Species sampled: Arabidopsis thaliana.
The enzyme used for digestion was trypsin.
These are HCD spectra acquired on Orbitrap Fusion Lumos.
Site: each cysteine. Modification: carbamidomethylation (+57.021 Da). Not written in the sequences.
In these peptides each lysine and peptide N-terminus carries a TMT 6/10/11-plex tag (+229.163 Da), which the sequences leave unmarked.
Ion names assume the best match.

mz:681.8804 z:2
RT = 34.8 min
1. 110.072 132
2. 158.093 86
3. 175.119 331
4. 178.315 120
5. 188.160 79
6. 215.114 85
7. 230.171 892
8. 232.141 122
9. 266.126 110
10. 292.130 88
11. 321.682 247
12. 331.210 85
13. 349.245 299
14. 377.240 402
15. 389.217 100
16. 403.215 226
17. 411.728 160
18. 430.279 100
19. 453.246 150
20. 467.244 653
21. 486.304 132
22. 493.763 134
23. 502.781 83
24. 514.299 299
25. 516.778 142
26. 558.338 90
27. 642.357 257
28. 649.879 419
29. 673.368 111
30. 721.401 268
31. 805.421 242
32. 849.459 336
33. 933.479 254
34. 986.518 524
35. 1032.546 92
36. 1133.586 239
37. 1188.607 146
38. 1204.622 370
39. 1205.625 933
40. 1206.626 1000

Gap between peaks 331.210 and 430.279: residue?
The gap is 99.069, which matches valine (V), residue mass 99.068.

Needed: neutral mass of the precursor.
1361.746 Da. Working: subtract the proton mass 1.00728 from the m/z, then multiply by 2.

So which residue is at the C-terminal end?
R (arginine).

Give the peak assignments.
175.119 (y1); 232.141 (y2); 331.210 (y3); 430.279 (y4); 558.338 (y5); 721.401 (y6); 849.459 (y7); 986.518 (y8); 493.763 (y8²⁺); 377.240 (b1); 514.299 (b2); 642.357 (b3); 805.421 (b4); 403.215 (b4²⁺); 933.479 (b5); 467.244 (b5²⁺); 1032.546 (b6); 516.778 (b6²⁺); 158.093 (y1-NH3); 215.114 (y2-NH3); 349.245 (a1); 486.304 (a2); 673.368 (prec-NH3²⁺); 266.126 (int(HQ)); 292.130 (int(QY)); 110.072 (imm(H)); 230.171 (cleaved tag)

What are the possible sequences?
FHQYQVVGR, probability 99%

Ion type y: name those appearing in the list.
y1, y2, y3, y4, y5, y6, y7 and y8.